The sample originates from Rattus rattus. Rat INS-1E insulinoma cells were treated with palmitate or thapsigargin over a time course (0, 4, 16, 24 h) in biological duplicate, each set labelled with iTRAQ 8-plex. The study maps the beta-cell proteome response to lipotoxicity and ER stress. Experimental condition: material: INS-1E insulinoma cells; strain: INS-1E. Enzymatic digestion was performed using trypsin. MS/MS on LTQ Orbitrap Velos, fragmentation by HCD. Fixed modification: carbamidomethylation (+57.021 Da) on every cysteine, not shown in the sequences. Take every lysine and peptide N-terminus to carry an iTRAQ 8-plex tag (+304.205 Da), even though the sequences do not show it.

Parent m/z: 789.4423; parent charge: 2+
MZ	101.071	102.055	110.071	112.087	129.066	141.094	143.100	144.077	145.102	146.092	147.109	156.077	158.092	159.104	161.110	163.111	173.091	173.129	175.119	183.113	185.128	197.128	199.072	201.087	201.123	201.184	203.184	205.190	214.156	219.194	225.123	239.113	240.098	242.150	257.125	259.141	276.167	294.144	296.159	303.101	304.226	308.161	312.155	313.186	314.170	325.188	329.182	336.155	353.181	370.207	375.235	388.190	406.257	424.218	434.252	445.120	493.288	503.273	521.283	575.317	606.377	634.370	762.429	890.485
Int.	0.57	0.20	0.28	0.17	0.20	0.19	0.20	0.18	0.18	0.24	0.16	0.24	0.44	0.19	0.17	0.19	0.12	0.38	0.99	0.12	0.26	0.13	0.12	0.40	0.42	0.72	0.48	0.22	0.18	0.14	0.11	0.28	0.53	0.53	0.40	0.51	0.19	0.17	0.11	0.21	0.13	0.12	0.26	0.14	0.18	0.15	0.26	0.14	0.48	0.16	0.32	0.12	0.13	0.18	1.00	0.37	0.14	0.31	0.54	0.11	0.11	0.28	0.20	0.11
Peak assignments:
b1+	434.252
y1+	175.119
immonium Q	101.071
b2+	521.283
y2-NH3+	259.141
y1-NH3+	158.092
y3+	375.235
b2-H2O+	503.273
b3+	634.370
int. SLQ	329.182
b4+	762.429
immonium E	102.055
y2+	276.167
int. LAE	314.170
immonium R-NH3	112.087
int. LQQ	370.207
a2+	493.288
int. QLA	313.186
a1+	406.257
y5+	575.317
a3+	606.377
int. LAE-H2O	296.159
b5+	890.485
Suggested sequence: ESLQQLAEVTR
Confidence in the match: 99%
Runners-up: none
Modifications: only the fixed ones
Theoretical neutral mass: 1576.8727 Da
Explained intensity: 41%
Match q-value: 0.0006
Precursor neutral mass: 1576.870 Da